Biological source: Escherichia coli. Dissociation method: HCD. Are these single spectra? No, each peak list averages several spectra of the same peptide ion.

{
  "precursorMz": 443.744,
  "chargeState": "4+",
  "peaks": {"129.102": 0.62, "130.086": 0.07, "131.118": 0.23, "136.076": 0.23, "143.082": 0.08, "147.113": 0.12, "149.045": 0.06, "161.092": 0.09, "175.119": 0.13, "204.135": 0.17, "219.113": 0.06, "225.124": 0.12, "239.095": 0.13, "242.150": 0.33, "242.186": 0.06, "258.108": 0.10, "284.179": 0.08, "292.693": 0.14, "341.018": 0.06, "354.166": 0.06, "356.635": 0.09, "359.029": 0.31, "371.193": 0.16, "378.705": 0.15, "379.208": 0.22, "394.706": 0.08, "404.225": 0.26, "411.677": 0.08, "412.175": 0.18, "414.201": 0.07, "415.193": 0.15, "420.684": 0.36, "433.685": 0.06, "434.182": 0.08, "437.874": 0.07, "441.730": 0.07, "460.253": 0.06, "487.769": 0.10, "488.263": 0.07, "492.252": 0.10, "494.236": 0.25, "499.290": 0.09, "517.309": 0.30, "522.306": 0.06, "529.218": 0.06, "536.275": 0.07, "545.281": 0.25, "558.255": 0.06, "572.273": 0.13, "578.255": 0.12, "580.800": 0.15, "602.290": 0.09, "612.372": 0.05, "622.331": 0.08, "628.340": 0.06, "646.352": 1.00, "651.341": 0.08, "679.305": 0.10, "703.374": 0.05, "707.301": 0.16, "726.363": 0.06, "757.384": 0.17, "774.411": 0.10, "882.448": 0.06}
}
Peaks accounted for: 147.113: y1 +K, 204.135: y2 +G, 703.374: y6, 487.769: y9++ +GTL, 545.281: y10++ +N[Deamidated], 580.800: y11++ +A, 242.186: b2 +LK, 499.290: b4 +QE, 612.372: b5 +L, 129.102: y1-H2O, 130.086: y1-NH3, 558.255: y5-NH3, 536.275: y10-H2O++, 628.340: y12-H2O++, 757.384: y14-NH3++, 488.263: y9++ 13C
Sequence: LKQELAN[Deamidated]GTLKQENGK
Probability correct: 0.95
Lower-ranked matches: LKQELANGTLKQEN[Deamidated]GK 0.05
PTMs: deamidation on N7
Molecular formula: C75H130N22O27
Matched intensity: 23%
Bonds covered: 8 of 15
Protein match: Multidrug efflux pump subunit AcrA (acrA, P0AE06)
Residues: 226-241
Organism: Escherichia coli